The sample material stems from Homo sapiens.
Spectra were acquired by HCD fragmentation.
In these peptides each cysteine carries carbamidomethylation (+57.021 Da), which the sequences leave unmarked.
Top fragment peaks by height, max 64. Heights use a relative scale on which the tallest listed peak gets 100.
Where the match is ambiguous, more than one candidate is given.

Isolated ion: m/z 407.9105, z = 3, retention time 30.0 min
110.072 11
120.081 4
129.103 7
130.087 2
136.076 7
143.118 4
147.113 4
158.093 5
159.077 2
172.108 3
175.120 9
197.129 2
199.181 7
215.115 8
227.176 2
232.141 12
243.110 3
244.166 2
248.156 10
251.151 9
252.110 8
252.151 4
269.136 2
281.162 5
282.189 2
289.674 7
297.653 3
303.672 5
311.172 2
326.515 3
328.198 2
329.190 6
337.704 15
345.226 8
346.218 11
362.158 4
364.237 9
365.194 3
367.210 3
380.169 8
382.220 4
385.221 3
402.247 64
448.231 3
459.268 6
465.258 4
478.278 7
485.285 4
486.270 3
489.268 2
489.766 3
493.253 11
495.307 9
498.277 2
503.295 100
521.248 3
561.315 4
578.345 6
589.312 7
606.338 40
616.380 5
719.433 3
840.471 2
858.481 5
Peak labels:
y1 +R: 175.120
y2 +G: 232.141
y3 +I: 345.226
y4 +G: 402.247
y5 +T: 503.295
y5^2: 252.151
y6 +I: 616.380
y8 +NQ: 858.481
y9^2 +H: 498.277
b2 +IL: 227.176
b3 +H: 364.237
b4 +N: 478.278
b5 +Q: 606.338
b5^2: 303.672
y1-17: 158.093
y2-17: 215.115
y3-17: 328.198
y4-17: 385.221
y5-18: 485.285
y5-17: 486.270
y8-18: 840.471
y9-18^2: 489.268
y9-17^2: 489.766
b5-17: 589.312
a2: 199.181
a5: 578.345
internal TG: 159.077
internal NQ: 243.110
internal LH: 251.151
internal HN: 252.110
internal LHN: 365.194
internal HNQ: 380.169
internal LHNQ: 493.253
imm H: 110.072
Matches: {"ILHNQITGIGR": "99%"}
Theoretical neutral mass: 1220.6990 Da; Precursor error: +8.8 ppm; Bond coverage: 9 of 10; Species: Homo sapiens; Measured neutral mass: 1220.710 Da